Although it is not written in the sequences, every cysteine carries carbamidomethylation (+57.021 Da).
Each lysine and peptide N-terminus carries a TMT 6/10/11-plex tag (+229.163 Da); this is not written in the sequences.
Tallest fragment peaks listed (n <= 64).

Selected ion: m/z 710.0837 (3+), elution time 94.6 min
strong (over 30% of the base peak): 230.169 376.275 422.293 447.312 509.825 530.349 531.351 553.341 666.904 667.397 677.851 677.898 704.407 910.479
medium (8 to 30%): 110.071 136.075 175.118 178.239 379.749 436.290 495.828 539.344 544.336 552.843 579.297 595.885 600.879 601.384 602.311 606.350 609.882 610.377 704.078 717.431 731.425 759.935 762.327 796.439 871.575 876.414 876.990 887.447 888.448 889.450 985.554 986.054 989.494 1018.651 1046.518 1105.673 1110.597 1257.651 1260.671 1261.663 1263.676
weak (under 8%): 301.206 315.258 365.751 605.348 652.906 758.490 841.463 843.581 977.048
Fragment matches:
y1 +K	376.275
y2 +A	447.312
y3 +Y	610.377
y4 +G	667.397
y5 +E	796.439
y6 +N	910.479
y8 +SL	1110.597
b3 +KGN	758.490
b3 2+	379.749
b4 +I	871.575
b4 2+	436.290
b5 +F	1018.651
b5 2+	509.825
b6 +S	1105.673
b6 2+	553.341
b7 2+ +L	609.882
b8 2+ +N	666.904
b9 2+ +E	731.425
b10 2+ +G	759.935
b11 2+ +Y	841.463
b12 2+ +A	876.990
b6-H2O 2+	544.336
b7-H2O 2+	600.879
a4	843.581
prec-H2O 3+	704.078
prec-NH3 3+	704.407
imm. Y	136.075
tag ion	230.169
b7-H2O 2+ 13C	601.384
Peptide matches:
1. KGNIFSLNEGYAK, probability 0.99
PTMs: only the fixed ones
Calculated mass: 2127.2297 Da
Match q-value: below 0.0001
Protein's organism: Felis catus
Residues the ladder does not order: K1-N3

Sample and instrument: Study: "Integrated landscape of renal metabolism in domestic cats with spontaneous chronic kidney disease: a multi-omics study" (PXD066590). The biological source of the sample is Felis catus. Conditions of this sample: material: kidney cortex. Proteolytic enzyme: trypsin. Mass spectrometer used: Orbitrap Fusion Lumos.